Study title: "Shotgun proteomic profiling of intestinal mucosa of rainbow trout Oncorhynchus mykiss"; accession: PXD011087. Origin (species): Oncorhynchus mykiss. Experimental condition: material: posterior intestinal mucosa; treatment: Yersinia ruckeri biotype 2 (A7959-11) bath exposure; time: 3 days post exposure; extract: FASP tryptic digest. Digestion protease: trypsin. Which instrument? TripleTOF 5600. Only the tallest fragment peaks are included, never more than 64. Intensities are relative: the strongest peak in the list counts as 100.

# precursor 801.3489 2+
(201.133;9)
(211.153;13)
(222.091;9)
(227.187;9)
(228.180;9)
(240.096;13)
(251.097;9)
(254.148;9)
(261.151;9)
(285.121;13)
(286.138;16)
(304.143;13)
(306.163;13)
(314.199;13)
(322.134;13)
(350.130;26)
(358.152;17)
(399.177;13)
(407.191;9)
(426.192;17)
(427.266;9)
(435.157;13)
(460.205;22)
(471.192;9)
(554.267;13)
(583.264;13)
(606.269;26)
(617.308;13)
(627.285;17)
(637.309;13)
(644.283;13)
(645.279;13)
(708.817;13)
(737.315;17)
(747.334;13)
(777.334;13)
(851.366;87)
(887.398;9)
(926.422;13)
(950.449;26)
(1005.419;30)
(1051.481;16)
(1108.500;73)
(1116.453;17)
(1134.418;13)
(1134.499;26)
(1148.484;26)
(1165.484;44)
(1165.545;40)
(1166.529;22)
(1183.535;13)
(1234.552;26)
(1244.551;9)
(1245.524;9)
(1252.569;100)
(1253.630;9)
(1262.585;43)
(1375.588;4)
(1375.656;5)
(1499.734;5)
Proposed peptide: DAYSGGTVNMYHMR
Probability correct: 99%
Elemental formula: C67H100N20O22S2 | Bonds covered: 8 of 13 | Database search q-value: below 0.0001
Ion assignments: 306.16 (y2), 322.13 (a3), 350.13 (b3), 426.19 (y3-NH3), 583.26 (y10++), 737.32 (y5), 851.37 (y6), 950.45 (y7), 1051.48 (y8), 1108.50 (y9), 1148.48 (y10-NH3), 1165.55 (y10), 1234.55 (y11-H2O), 1252.57 (y11)